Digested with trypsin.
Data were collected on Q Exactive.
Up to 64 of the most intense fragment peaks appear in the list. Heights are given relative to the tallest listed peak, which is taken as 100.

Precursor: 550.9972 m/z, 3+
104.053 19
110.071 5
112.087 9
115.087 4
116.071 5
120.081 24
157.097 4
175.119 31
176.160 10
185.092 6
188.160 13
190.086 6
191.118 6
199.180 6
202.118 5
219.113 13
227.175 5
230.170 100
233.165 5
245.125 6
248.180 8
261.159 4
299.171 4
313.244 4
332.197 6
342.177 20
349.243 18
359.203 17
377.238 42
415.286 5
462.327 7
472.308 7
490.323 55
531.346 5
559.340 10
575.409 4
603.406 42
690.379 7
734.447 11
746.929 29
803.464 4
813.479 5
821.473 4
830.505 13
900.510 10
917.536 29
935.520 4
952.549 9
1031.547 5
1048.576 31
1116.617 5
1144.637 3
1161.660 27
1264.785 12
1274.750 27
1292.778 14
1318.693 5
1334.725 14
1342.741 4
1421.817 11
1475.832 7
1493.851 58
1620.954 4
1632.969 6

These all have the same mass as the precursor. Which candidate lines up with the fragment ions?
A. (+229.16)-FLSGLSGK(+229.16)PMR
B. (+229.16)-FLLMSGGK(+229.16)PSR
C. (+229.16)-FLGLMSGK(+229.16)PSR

Choose B, (+229.16)-FLLMSGGK(+229.16)PSR. Matched b and y ions: 5 for A, 14 for B and 8 for C.

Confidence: 99%
Annotated peaks:
y1: 175.119
y3: 359.203
y6: 830.505
y7: 917.536
y8: 1048.576
y9: 1161.660
y10: 1274.750
b1: 377.238
b2: 490.323
b3: 603.406
b4: 734.447
b5: 821.473
b7: 935.520
b8: 1292.778
y2-NH3: 245.125
y3-NH3: 342.177
y6-NH3: 813.479
y7-NH3: 900.510
y8-NH3: 1031.547
y9-NH3: 1144.637
b2-H2O: 472.308
b5-H2O: 803.464
a1: 349.243
a2: 462.327
a3: 575.409
a8: 1264.785
internal PS-CO: 157.097
internal PS: 185.092
internal LL-CO: 199.180
internal LL: 227.175
internal GK(+229.16): 415.286
internal SGGK(+229.16): 559.340
immonium M: 104.053
immonium R-NH3: 112.087
immonium F: 120.081
intact tag: 230.170